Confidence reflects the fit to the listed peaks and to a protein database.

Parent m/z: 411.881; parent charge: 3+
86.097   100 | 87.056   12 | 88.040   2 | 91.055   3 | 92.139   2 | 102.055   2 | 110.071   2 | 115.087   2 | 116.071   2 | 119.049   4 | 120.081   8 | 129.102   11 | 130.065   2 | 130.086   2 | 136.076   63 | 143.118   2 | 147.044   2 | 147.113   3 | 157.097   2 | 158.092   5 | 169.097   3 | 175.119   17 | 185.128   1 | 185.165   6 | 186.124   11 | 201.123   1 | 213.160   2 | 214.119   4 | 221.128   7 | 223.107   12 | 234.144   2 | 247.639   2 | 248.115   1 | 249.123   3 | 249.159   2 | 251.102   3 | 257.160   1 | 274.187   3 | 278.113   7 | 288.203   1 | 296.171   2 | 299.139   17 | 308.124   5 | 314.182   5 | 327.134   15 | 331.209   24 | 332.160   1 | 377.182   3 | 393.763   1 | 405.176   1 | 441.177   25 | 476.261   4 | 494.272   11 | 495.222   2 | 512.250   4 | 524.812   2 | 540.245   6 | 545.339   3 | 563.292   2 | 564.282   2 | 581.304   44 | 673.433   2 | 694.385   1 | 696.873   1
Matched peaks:
imm(L/I) 86.097
imm(N) 87.056
int(GV-CO) 129.102
imm(Y) 136.076
int(GV) 157.097
y1-NH3 158.092
y1 175.119
int(VI-CO) 185.165
int(NV-CO) 186.124
int(IS) 201.123
int(VI) 213.160
int(NV) 214.119
int(SY-CO) 223.107
y4²⁺ 247.639
int(SY) 251.102
y2-NH3 257.160
y2 274.187
int(YN) 278.113
a2 299.139
int(SYG) 308.124
y3-NH3 314.182
b2 327.134
y3 331.209
int(YNV) 377.182
b3 441.177
y4-H2O 476.261
y4 494.272
a4 512.250
b4 540.245
y5-H2O 563.292
y5-NH3 564.282
y5 581.304
y6 694.385
Likeliest peptide: YYNVISYGVR [firm, 99%]
PTMs: none | Molecular formula: C58H84N14O16 | Theoretical neutral mass: 1232.6190 Da | Matched intensity: 86% | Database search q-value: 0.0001 | Protein match: Serine hydroxymethyltransferase (glyA, A3DEB1) | Location: 138-147 | Order not shown by the fragments: none

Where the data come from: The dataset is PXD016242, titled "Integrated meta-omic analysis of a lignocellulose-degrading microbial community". Experimental condition: organism: SEM1b microbial consortium (Ruminiclostridium thermocellum, Coprothermobacter proteolyticus, Methanothermobacter thermautotrophicus and others); material: cells from culture; medium: spruce cellulose medium; time: 23 h. The digest was prepared with trypsin. Acquisition details: instrument Q Exactive, fragmentation HCD.